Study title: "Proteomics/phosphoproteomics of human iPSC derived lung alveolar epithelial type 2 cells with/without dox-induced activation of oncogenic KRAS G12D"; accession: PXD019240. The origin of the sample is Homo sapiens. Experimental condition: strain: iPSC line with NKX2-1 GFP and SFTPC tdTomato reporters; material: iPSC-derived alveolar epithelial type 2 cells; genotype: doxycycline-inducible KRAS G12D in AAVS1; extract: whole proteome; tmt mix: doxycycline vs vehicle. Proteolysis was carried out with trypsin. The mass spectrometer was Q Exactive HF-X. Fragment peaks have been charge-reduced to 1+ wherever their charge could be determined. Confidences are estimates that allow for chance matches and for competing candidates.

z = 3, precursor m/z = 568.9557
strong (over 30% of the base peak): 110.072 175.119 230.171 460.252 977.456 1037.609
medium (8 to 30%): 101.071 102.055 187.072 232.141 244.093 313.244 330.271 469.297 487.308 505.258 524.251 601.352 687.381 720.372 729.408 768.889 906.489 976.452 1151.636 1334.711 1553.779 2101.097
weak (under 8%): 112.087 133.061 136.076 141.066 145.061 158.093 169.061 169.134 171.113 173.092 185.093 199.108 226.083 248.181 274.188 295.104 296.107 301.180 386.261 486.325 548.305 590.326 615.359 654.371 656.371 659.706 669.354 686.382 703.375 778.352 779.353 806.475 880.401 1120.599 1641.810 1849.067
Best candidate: GADQK(+229.16)PTSADC(+57.02)AVR, 85%
PTMs: a TMT 6/10/11-plex tag on K5 and carbamidomethylation on C11
Precursor error: -0.6 ppm
Share of listed intensity explained: 30%
Backbone bonds with an ion: 6 of 13
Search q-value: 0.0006
From protein: SURP and G-patch domain-containing protein 2 (SUGP2, Q8IX01)
Measured neutral mass: 1703.845 Da
Ions assigned: 230.171 = tag ion, 175.119 = y1, 976.452 = y9, 244.093 = b3, 505.258 = y4, 101.071 = a2, 729.408 = b5, 112.087 = immonium R-NH3, 778.352 = y7, 274.188 = y2, 158.093 = y1-NH3, 226.083 = b3-H2O